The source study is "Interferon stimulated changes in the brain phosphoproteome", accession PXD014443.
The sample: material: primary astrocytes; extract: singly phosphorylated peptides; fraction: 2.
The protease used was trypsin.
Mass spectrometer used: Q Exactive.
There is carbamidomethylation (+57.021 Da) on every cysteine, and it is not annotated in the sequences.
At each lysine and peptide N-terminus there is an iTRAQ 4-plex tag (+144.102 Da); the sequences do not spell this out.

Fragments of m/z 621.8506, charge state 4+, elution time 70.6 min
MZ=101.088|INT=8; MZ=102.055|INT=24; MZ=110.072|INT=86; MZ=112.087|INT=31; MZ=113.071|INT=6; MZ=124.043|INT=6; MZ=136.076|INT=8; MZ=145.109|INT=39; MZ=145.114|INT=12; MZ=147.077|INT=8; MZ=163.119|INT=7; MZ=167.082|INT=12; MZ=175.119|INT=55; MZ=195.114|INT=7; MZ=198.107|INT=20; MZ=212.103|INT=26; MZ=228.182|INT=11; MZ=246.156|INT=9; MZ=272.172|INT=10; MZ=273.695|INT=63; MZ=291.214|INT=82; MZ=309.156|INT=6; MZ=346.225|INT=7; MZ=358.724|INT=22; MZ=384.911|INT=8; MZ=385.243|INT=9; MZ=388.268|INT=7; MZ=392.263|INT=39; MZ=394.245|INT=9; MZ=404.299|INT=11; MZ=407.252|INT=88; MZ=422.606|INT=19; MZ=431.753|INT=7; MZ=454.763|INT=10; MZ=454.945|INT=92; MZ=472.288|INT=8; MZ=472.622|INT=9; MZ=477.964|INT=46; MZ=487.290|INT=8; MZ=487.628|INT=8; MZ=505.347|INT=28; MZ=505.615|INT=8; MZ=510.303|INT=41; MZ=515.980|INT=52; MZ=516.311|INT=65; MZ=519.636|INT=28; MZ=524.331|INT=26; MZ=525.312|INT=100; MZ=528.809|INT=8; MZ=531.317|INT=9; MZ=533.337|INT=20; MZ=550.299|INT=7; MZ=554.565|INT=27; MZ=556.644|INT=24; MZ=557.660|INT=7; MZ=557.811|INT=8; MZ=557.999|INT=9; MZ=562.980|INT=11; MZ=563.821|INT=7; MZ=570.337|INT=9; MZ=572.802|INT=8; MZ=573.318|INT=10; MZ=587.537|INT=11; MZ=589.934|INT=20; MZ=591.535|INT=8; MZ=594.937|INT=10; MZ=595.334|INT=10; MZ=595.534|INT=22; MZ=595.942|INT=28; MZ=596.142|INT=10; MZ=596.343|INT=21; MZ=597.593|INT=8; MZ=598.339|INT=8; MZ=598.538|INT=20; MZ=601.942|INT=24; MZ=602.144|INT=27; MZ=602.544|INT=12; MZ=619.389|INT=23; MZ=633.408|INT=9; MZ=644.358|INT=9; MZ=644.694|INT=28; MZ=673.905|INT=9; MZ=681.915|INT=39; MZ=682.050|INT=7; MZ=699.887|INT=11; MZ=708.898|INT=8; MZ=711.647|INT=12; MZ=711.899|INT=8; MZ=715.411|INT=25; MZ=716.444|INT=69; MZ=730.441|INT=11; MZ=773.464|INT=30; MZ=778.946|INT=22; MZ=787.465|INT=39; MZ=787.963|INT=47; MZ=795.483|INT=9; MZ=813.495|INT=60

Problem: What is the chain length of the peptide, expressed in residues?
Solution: 18 amino acid residues.

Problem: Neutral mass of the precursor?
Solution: 2483.373 Da, which is the difference m/z − 1.00728 multiplied by 4.

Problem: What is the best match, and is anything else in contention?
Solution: RGRPPAEKLS[Phospho]PNPPNLTK
Estimated probability: 99%

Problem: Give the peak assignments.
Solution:
102.055: immonium E
112.087: immonium R-NH3
145.109: tag ion
291.214: y1
309.156: int(PNP)
358.724: y5(2+)
392.263: y2
394.245: b8(3+)
407.252: y6(2+)
454.763: b7(2+)
505.347: y3
570.337: int(PAEK)
619.389: y4
681.915: b10-H3PO4(2+)
716.444: y5
730.441: b11-H3PO4(2+)
787.465: b12-H3PO4(2+)
787.963: b12-H3PO4(2+)+i
795.483: y6-H2O
813.495: y6

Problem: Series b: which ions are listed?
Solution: b7 and b8.

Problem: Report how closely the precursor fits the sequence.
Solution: Calculation gives m/z 621.8508, hence an error of -0.2 ppm.

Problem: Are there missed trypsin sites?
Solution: The peptide has 2, after R1 and K8.